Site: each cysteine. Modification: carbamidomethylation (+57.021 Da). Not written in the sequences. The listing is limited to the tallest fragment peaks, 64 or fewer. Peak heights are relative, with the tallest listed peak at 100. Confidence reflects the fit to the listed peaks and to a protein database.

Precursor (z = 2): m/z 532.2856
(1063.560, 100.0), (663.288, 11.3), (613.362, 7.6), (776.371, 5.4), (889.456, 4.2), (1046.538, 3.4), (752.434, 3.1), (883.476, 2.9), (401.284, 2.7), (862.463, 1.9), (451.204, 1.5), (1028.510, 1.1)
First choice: YMRPDLIR
ID confidence: 0.99
Modifications: none
Error: -7.3 ppm
Matched intensity: 96%
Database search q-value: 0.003
Source protein: Cyanide hydratase (PDIGIT_LOCUS6106, A0A9W4UBP4)
Position in protein: 301-308
Precursor neutral mass: 1062.557 Da
Termini: one end was not made by the enzyme
Ion assignments: 401.28 y3 | 451.20 b3 | 613.36 y5 | 663.29 b5 | 752.43 y6-17 | 776.37 b6 | 883.48 y7-17 | 889.46 b7 | 1063.56 prec

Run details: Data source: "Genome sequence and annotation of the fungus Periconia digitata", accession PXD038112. The sample is from Periconia digitata. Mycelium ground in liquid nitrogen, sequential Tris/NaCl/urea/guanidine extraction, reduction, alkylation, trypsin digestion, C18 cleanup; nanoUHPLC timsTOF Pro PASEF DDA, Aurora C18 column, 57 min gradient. Sample conditions: strain: Y3 (CNCM I-4278); material: mycelium. Digestion of the proteins employed trypsin. The measurements were made on timsTOF Pro.